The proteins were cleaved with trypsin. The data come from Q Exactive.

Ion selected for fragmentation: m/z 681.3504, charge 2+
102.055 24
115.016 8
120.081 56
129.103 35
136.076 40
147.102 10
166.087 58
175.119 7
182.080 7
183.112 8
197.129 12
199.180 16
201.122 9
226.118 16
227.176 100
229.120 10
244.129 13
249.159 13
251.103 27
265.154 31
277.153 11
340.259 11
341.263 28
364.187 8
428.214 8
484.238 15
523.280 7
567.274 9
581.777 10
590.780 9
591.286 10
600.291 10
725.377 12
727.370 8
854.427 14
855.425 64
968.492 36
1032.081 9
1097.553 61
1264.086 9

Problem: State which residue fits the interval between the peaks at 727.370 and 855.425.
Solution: The residue mass of glutamine (Q) is 128.059, which matches the gap of 128.055.

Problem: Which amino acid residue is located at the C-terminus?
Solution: Phenylalanine (F).

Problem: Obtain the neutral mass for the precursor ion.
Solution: 1360.686 Da, the result of (m/z minus 1.00728) times 2.

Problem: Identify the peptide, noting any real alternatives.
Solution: DKPVTGEQIEVF
Chance of being right: 0.99
Alternative assignments: -

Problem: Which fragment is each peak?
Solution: 166.087 -> y1 +F, 265.154 -> y2 +V, 244.129 -> b2 +DK, 727.370 -> b7, 364.187 -> b7 2+, 855.425 -> b8 +Q, 428.214 -> b8 2+, 968.492 -> b9 +I, 1097.553 -> b10 +E, 226.118 -> b2-H2O, 523.280 -> b5-H2O, 183.112 -> int(VT-H2O), 197.129 -> int(PV), 201.122 -> int(VT), 229.120 -> int(EV), 484.238 -> int(PVTGE), 102.055 -> imm E, 120.081 -> imm F